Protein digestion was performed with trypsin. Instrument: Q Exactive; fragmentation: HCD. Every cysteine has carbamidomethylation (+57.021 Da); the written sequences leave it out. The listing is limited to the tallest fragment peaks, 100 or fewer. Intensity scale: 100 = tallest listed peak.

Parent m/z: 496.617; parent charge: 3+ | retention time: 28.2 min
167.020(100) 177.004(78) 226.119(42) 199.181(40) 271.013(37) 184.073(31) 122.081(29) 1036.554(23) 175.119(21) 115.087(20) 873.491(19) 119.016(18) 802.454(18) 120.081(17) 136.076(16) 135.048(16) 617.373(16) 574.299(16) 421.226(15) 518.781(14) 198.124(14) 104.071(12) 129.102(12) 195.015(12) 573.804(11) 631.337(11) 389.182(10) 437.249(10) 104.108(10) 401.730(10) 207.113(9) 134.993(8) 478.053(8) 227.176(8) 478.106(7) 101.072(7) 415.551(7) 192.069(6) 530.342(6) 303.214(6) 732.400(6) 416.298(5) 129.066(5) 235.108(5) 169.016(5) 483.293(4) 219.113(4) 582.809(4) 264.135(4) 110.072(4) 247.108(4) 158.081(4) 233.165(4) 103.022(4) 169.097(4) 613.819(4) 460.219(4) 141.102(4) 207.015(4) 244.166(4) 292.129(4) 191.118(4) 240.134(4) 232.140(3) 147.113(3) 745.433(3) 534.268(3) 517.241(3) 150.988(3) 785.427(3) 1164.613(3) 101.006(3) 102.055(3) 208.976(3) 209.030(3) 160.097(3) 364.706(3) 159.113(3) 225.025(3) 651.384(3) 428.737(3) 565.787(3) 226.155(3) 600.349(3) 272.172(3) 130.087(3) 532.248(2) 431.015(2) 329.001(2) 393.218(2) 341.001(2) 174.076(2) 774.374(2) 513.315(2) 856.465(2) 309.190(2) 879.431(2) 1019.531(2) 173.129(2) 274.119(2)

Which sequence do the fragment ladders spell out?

The neutral mass calculated from the precursor m/z 496.617 and charge 3+ is 1486.829 Da.

y ladder (C-terminus first), start = water + proton (19.018):
y1 175.119: +156.101 = R
y2 303.214: +128.095 = K
y3 416.298: +113.084 = L/I
y4 530.342: +114.044 = N
y5 617.373: +87.031 = S
y6 745.433: +128.060 = Q
y7 802.454: +57.021 = G
y8 873.491: +71.037 = A
y9 1036.554: +163.063 = Y
y10 1164.613: +128.059 = Q
Last y -> MH+ (whole peptide): 323.22 = an unread stretch

Result: <gap 323.22>QYAGQSNLKR, incomplete where a mass is shown. L = Leu or Ile.

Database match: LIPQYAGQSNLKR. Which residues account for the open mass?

The gap of 323.22 is LIP, calculated 323.221.
Total: 1486.826 Da calculated, 1486.829 Da from the precursor.

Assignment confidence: very high
Peak identities:
* 101.072 = imm. Q
* 136.076 = imm. Y
* 175.119 = y1
* 199.181 = a2
* 227.176 = b2
* 292.129 = YAG internal
* 303.214 = y2
* 309.190 = y5^2
* 364.706 = y6-NH3^2
* 389.182 = PQY internal
* 393.218 = y7-NH3^2
* 401.730 = y7^2
* 416.298 = y3
* 421.226 = y11^3
* 428.737 = y8-NH3^2
* 437.249 = y8^2
* 460.219 = PQYA internal
* 513.315 = y4-NH3
* 517.241 = PQYAG internal
* 518.781 = y9^2
* 530.342 = y4
* 573.804 = y10-H2O^2
* 574.299 = y10-NH3^2
* 582.809 = y10^2
* 600.349 = y5-NH3
* 617.373 = y5
* 631.337 = y11^2
* 745.433 = y6
* 785.427 = y7-NH3
* 802.454 = y7
* 856.465 = y8-NH3
* 873.491 = y8
* 1019.531 = y9-NH3
* 1036.554 = y9
* 1164.613 = y10